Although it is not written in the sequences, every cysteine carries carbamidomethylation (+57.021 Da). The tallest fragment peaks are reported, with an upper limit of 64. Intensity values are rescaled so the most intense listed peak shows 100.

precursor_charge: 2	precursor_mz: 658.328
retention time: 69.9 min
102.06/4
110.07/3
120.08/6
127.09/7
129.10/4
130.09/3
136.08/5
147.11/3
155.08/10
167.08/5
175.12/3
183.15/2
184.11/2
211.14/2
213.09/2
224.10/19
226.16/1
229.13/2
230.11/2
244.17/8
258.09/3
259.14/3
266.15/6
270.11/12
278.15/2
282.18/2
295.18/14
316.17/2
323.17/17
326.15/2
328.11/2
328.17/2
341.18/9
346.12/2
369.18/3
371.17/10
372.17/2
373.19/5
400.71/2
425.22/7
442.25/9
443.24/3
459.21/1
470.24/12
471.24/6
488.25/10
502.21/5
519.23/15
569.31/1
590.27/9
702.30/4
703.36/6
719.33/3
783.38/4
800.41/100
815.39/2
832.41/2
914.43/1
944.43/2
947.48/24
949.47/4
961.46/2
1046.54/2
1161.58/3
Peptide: GPS[Formyl]VFPLAPCSR
ID confidence: high
Theoretical neutral mass: 1314.6391 Da
Share of listed intensity explained: 54%
Cleavages seen: 8 of 11
Precursor neutral mass: 1314.641 Da
Identified fragments:
102.06/4 (none)
110.07/3 (none)
120.08/6 (imm(F))
127.09/7 (a2)
129.10/4 (none)
130.09/3 (none)
136.08/5 (none)
147.11/3 (none)
155.08/10 (b2)
167.08/5 (none)
175.12/3 (y1)
183.15/2 (int. PL-CO)
184.11/2 (none)
211.14/2 (int. PL)
213.09/2 (int. PS[Formyl])
224.10/19 (none)
226.16/1 (none)
229.13/2 (none)
230.11/2 (none)
244.17/8 (none)
258.09/3 (int. PC)
259.14/3 (none)
266.15/6 (none)
270.11/12 (b3)
278.15/2 (none)
282.18/2 (int. PLA)
295.18/14 (none)
316.17/2 (none)
323.17/17 (none)
326.15/2 (none)
328.11/2 (none)
328.17/2 (none)
341.18/9 (a4)
346.12/2 (none)
369.18/3 (b4)
371.17/10 (none)
372.17/2 (none)
373.19/5 (none)
400.71/2 (y7^2)
425.22/7 (none)
442.25/9 (none)
443.24/3 (none)
459.21/1 (none)
470.24/12 (none)
471.24/6 (none)
488.25/10 (none)
502.21/5 (y4-NH3)
519.23/15 (y4)
569.31/1 (none)
590.27/9 (y5)
702.30/4 (none)
703.36/6 (y6)
719.33/3 (none)
783.38/4 (y7-NH3)
800.41/100 (y7)
815.39/2 (none)
832.41/2 (none)
914.43/1 (none)
944.43/2 (none)
947.48/24 (y8)
949.47/4 (none)
961.46/2 (none)
1046.54/2 (y9)
1161.58/3 (y10)

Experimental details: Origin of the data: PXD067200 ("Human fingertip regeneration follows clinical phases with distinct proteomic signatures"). The sample was sourced from Homo sapiens. Experimental condition: material: wound fluid; clinical group: fingertip amputation wound; treatment: silicone finger cap. Digestion was done with trypsin. Instrument for these spectra: Q Exactive HF.